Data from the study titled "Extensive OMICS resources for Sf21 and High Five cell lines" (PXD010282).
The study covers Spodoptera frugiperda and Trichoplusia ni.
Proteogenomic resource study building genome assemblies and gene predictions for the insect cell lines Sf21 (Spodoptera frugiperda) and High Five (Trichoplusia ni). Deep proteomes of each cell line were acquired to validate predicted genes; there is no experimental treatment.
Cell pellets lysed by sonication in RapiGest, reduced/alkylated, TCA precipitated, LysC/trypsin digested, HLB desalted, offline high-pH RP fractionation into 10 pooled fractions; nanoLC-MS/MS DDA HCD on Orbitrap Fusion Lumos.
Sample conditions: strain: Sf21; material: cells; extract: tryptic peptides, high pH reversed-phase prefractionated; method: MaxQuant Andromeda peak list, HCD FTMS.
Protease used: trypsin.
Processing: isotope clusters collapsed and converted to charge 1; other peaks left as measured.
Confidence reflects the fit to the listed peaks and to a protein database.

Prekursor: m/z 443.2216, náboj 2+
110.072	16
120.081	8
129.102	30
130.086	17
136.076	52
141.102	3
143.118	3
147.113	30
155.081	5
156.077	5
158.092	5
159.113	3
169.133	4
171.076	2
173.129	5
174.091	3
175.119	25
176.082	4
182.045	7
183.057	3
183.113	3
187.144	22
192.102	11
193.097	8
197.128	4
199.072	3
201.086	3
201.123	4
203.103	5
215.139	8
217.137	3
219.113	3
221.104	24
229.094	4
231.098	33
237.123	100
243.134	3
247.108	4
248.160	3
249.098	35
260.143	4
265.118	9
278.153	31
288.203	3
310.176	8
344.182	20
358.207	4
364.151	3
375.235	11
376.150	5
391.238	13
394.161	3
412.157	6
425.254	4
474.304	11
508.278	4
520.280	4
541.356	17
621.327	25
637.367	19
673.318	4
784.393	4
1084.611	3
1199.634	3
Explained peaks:
  129.102 y1-H2O
  130.086 y1-NH3
  136.076 imm. Y
  147.113 y1
  237.123 a2
  247.108 b2-H2O
  260.143 y2-H2O
  265.118 b2
  278.153 y2
  344.182 int(TEI)
  376.150 int(YTE-H2O)
  391.238 y3
  394.161 int(YTE)
  520.280 y4
  621.327 y5
  784.393 y6
Ranking:
1) TYTEIMK [0.99]
Molecular formula: C39H64N8O13S
Calculated monoisotopic mass: 884.4314 Da
Matched intensity: 48%
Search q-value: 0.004
Precursor neutral mass: 884.429 Da